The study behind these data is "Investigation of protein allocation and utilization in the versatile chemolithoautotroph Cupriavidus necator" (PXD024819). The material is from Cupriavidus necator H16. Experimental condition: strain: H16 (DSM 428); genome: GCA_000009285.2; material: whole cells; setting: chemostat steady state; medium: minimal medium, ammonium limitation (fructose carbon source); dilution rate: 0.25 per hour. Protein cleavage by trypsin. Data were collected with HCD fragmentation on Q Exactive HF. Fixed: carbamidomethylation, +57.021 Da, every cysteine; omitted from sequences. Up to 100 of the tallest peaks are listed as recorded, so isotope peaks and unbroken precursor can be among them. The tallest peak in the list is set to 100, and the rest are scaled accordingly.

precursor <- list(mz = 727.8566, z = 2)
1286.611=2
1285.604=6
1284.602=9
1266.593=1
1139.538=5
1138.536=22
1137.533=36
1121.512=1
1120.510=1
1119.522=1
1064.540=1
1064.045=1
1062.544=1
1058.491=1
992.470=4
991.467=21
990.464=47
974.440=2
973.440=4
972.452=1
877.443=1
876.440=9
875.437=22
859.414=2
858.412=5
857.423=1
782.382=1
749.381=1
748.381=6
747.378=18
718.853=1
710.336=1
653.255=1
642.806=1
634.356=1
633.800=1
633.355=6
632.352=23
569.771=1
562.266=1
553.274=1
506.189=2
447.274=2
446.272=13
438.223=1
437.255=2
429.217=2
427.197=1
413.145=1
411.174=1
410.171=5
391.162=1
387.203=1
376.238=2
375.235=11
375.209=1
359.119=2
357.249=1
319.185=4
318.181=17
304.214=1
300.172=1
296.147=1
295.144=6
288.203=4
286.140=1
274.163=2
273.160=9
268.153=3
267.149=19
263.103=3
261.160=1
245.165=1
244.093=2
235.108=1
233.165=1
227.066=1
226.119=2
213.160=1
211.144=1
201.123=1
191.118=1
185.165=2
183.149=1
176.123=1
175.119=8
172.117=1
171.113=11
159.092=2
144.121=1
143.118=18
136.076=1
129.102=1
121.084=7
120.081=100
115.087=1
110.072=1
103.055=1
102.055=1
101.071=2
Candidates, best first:
  GLFFDQDWASLR (99%)
Modifications: none; Elemental formula: C68H95N17O19; Theoretical neutral mass: 1453.6990 Da; Explained intensity: 94%; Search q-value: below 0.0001; Measured neutral mass: 1453.699 Da
Interpreted peaks: imm Q 101.071, imm F 120.081, imm F isotope 121.084, a2 143.118, a2 isotope 144.121, imm W 159.092, b2 171.113, b2 isotope 172.117, y1 175.119, y1 isotope 176.123, internal-SL 201.123, internal-LF-CO 233.165, internal-FD-CO 235.108, internal-DQ 244.093, internal-LF 261.160, internal-FD 263.103, internal-FF-CO 267.149, internal-FF-CO isotope 268.153, y2 288.203, internal-FF 295.144, internal-FF isotope 296.147, b3-H2O 300.172, b3 318.181, b3 isotope 319.185, internal-DQD 359.119, y3 375.235, y3 isotope 376.238, internal-FDQ 391.162, internal-FFD 410.171, internal-FFD isotope 411.174, y7-H2O++ 429.217, y7++ 438.223, y4 446.272, y4 isotope 447.274, internal-FDQD 506.189, b5-H2O 562.266, y5 632.352, y5 isotope 633.355, y10-H2O++ 633.800, y5 2nd isotope 634.356, y10++ 642.806, parent-H2O++ 718.853, y6 747.378, y6 isotope 748.381, y6 2nd isotope 749.381, y7-H2O 857.423, y7-NH3 858.412, y7-NH3 isotope 859.414, y7 875.437, y7 isotope 876.440, y7 2nd isotope 877.443, y8-H2O 972.452, y8-NH3 973.440, y8-NH3 isotope 974.440, y8 990.464, y8 isotope 991.467, y8 2nd isotope 992.470, y9-H2O 1119.522, y9-NH3 1120.510, y9-NH3 isotope 1121.512, y9 1137.533, y9 isotope 1138.536, y9 2nd isotope 1139.538, y10-H2O 1266.593, y10 1284.602, y10 isotope 1285.604, y10 2nd isotope 1286.611